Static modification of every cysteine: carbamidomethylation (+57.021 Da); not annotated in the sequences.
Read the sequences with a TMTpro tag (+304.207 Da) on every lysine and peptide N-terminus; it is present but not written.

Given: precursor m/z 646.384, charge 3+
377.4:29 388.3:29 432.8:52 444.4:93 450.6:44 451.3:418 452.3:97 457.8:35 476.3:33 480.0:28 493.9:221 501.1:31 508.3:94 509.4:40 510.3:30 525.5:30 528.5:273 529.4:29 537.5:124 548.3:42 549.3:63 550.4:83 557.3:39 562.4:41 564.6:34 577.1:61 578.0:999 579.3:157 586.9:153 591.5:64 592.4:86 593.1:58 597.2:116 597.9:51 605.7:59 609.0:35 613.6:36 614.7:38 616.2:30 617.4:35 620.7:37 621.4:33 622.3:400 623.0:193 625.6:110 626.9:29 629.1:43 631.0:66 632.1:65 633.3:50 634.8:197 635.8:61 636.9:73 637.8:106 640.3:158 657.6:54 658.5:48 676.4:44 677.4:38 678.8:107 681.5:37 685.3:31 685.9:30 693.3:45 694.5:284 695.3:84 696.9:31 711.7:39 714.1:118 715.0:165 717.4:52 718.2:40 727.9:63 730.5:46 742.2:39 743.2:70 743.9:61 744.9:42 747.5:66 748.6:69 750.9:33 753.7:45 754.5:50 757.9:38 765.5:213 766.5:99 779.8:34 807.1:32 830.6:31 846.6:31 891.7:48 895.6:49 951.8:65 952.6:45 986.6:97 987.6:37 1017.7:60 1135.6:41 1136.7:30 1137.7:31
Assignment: LMPALGVSVADQK (0.99)
Modified residues: only the fixed ones
Molecular formula: C74[13C]14H151N17[15N]4O24S
Calculated mass: 1936.1313 Da
Explained intensity: 48%
Cleavages seen: 10 of 12
Taxon: Homo sapiens
Precursor neutral mass: 1936.130 Da
Order not shown by the fragments: L1-M2, P3-A4
Assignments: 578.0 -> b9-H2O^2+; 451.3 -> y1; 622.3 -> b10^2+; 694.5 -> y3; 528.5 -> b8-H2O^2+; 493.9 -> b7^2+; 765.5 -> y4; 579.3 -> y2; 586.9 -> b9^2+; 537.5 -> b8^2+; 766.5 -> y4 isotope; 986.6 -> b7; 452.3 -> y1 isotope; 444.4 -> b6^2+; 695.3 -> y3 isotope; 747.5 -> y4-H2O; 549.3 -> b2; 717.4 -> b4; 676.4 -> y3-H2O; 987.6 -> b7 isotope; 476.3 -> y6^2+; 830.6 -> b5

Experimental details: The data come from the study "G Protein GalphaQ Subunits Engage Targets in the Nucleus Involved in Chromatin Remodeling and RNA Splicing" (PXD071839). The sample under study is from Homo sapiens. Recorded for this sample: strain: HEK293A; material: cells; extract: streptavidin pulldown of biotinylated proteins; multiplexed conditions: Galphaq(Q209L)-TurboID, Galphaq(wild type)-TurboID, TurboID-CaaX control. Peptides were generated by digestion with trypsin. Setup: Orbitrap Fusion, CID. Fragment tolerance: 0.5 m/z.